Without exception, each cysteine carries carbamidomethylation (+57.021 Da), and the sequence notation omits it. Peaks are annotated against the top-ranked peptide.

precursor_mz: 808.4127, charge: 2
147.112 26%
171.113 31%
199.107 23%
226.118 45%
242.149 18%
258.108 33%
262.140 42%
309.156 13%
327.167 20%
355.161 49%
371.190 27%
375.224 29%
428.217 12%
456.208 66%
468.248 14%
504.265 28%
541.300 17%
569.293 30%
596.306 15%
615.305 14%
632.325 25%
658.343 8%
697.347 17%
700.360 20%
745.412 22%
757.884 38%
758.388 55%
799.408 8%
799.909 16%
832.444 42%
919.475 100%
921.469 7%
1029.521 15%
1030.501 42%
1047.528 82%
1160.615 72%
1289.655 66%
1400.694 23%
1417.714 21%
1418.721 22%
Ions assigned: y1 +K (147.112), y2 +D (262.140), y3 +L (375.224), y4 +E (504.265), y5 +Q (632.325), y6 +L (745.412), y7 +S (832.444), y8 +S (919.475), y9 +Q (1047.528), y10 +L (1160.615), y11 +E (1289.655), y12 +Q (1417.714), y13^2 +P (757.884), b2 +TP (199.107), b3 +Q (327.167), b4 +E (456.208), b5 +L (569.293), b6 +Q (697.347), y5-NH3 (615.305), y9-H2O (1029.521), y9-NH3 (1030.501), y12-NH3 (1400.694), y12-H2O^2 (700.360), b3-H2O (309.156), a2 (171.113), a5 (541.300), precursor-H2O^2 (799.408), precursor-NH3^2 (799.909), int(PQ) (226.118), int(LQ) (242.149), int(QE) (258.108), int(PQE) (355.161), int(QEL) (371.190), int(PQEL) (468.248), int(PQELQ) (596.306), y13^2+i (758.388), y12+i (1418.721)
Shortlist:
* TPQELQSSLQELDK (99%)
Calculated mass: 1614.8101 Da
Precursor mass error: +0.5 ppm
Share of listed intensity explained: 98%
Bonds covered: 13 of 13
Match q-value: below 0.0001
From protein: TIGR03545 family protein (B9G79_04545, A0A1Z3N5Z5)
Position in protein: 240-253
Taxon: Bdellovibrio bacteriovorus
Measured neutral mass: 1614.811 Da
Stretches of unproven order: none

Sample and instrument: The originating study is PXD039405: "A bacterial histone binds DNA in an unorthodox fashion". Sample details: organism: Bdellovibrio bacteriovorus; material: cells; extract: whole cell extract; method: Q Exactive, HCD, 120 min gradient. The protein sample was treated with trypsin for digestion. Fragment ions were generated by HCD.